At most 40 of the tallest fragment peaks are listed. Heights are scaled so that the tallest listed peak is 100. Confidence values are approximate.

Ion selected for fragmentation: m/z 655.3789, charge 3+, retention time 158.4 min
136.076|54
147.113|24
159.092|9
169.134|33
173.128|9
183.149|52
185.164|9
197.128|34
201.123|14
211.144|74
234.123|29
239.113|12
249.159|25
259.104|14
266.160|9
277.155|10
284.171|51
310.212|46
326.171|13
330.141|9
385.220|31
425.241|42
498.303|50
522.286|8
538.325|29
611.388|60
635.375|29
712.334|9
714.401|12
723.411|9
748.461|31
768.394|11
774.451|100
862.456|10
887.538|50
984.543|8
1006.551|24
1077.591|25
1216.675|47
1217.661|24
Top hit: LPVIDPISGNALYILTHK
Chance of being right: 98%
Competing matches: none
Formula: C92H150N22O25
Error: +0.3 ppm
Matched intensity: 88%
Backbone bonds with an ion: 13 of 17
Protein's organism: Mus musculus
Order not shown by the fragments: L1-P2, I4-D5, S8-N10
Fragment ions:
136.08	imm Y
147.11	y_1
169.13	int. PV-CO
173.13	int. IS-CO
183.15	a_2
197.13	int. PV
201.12	int. IS
211.14	b_2
239.11	int. TH
249.16	int. LY-CO
259.10	int. SGN
266.16	y_2-H2O
277.16	int. LY
284.17	y_2
310.21	b_3
326.17	int. IDP
330.14	int. SGNA
385.22	y_3
425.24	int. PVID
498.30	y_4
538.33	b_5
611.39	y_5
635.38	b_6
748.46	b_7
774.45	y_6
887.54	y_7
1006.55	b_10
1077.59	b_11
1216.68	y_11

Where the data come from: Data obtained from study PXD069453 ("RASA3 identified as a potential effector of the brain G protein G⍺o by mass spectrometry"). Sample source (organism): Mus musculus. Whole brain lysate pretreated with GDP or GTPγS; anti-Gαo or control IgG crosslinked-bead IP; short SDS-PAGE gel plug, in-gel trypsin digestion; nanoACQUITY UPLC C18, Q Exactive Plus DDA HCD. The sample: material: whole brain lysate immunoprecipitate; treatment: anti-Gαo IP, GTPγS; dose: 100 µM nucleotide; extract: gel plug in-gel tryptic digest. Peptides were generated by digestion with trypsin. Which instrument and fragmentation? Q Exactive Plus and HCD.